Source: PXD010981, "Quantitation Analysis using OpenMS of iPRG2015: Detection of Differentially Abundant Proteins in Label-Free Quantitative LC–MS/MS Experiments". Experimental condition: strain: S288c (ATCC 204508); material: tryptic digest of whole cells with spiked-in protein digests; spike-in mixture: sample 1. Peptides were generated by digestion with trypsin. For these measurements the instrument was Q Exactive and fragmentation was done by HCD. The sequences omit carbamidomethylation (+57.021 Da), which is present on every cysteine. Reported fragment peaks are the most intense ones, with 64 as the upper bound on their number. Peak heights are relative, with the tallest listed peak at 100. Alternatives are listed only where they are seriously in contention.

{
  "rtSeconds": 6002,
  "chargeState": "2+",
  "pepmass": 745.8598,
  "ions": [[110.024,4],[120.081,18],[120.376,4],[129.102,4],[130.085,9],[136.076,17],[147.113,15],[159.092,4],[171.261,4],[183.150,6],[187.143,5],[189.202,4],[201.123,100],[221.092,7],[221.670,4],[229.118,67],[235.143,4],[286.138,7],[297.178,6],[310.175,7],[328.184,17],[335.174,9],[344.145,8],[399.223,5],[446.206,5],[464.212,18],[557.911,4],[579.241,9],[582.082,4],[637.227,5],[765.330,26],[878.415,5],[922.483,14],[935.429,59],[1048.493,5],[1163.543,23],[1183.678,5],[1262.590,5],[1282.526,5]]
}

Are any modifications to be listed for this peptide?
No reportable modification.

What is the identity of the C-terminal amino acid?
Lysine, symbol K.

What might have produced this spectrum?
DLVDLGIWDEGMK, 99%

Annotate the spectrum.
y1-H2O	129.102
y1-NH3	130.085
y1	147.113
imm W	159.092
a2	201.123
b2	229.118
int DLG	286.138
b3-H2O	310.175
b3	328.184
y3	335.174
int DLGI	399.223
y4-H2O	446.206
y4	464.212
y5	579.241
y6	765.330
y7	878.415
y8	935.429
y9	1048.493
y10	1163.543
y11	1262.590